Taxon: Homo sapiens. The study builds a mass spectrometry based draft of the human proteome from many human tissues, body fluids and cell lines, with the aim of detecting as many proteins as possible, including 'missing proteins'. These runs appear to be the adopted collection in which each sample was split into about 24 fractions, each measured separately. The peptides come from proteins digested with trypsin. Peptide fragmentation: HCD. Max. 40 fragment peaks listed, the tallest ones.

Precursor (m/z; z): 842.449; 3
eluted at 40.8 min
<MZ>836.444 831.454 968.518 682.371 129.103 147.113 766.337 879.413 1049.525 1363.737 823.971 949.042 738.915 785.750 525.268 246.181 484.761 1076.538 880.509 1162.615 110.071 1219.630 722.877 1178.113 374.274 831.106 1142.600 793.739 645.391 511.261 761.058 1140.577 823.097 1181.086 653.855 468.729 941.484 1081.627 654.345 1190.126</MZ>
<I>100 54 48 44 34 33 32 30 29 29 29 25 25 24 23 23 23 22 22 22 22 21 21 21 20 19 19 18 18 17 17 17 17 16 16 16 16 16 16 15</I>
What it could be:
- (+42.01)-KAEEEHLGILGPQLHADVGDKVK (confidence 99%)
PTMs: acetylation on the N-terminus
Molecular formula: C111H181N31O36
Backbone bonds with an ion: 16 of 22
Protein match: Ceruloplasmin (CP, P00450)
Observed mass: 2524.325 Da
Stretches of unproven order: P12-Q13, A16-D17, V18-D20
Identified fragments: y1 = 147.113; y2 = 246.181; y3 = 374.274; y6 = 645.391; y8 = 831.454; y9 = 968.518; y9++ = 484.761; y12++ = 653.855; y13 = 1363.737; y13++ = 682.371; y14++ = 738.915; y16++ = 823.971; y17++ = 880.509; y18++ = 949.042; y21++ = 1142.600; y22++ = 1178.113; y22+++ = 785.750; b6 = 766.337; b7 = 879.413; b8++ = 468.729; b9 = 1049.525; b9++ = 525.268; b10 = 1162.615; b11 = 1219.630; b13++ = 722.877; b20++ = 1076.538; b21++ = 1140.577; b22++ = 1190.126; y1-H2O = 129.103; precursor-H2O+++ = 836.444; Imm-H = 110.071